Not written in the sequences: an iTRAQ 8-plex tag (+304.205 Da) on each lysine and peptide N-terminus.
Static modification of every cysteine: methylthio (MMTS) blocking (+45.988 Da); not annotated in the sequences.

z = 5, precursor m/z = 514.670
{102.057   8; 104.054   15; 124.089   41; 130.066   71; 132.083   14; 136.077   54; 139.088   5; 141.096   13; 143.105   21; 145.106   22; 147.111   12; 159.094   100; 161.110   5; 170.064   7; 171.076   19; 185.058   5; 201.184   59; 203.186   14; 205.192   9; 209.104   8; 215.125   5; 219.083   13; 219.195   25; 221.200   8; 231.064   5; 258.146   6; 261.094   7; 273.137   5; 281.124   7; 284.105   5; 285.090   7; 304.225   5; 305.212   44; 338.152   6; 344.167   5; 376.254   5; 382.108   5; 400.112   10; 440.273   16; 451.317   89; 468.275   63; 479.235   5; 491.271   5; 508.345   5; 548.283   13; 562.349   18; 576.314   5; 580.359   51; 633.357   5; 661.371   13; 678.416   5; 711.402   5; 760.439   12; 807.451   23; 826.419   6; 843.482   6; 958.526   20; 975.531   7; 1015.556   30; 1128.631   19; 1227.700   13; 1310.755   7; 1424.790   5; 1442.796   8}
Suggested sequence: YPIEHGIITNWDDMEK
Assignment confidence: very strong, 99%
Mods: only the fixed ones; Chemical formula: C102[13C]14H177N27[15N]2O34S; Bond coverage: 9 of 15; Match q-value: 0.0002; Measured neutral mass: 2568.314 Da
Labelled peaks: 104.054 = Imm-M | 136.077 = Imm-Y | 159.094 = Imm-W | 305.212 = tag ion | 440.273 = a(1) | 451.317 = y(1) | 468.275 = b(1) | 562.349 = y(2)-H2O | 580.359 = y(2) | 678.416 = b(3) | 711.402 = y(3) | 807.451 = b(4) | 826.419 = y(4) | 1227.700 = b(8) | 1310.755 = b(9)-H2O | 1424.790 = b(10)-H2O | 1442.796 = b(10)

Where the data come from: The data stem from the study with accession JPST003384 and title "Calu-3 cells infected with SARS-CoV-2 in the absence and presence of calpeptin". Sample from Homo sapiens. The sample: strain: Calu-3; material: cells. Digested with trypsin. Measured on TripleTOF 5600.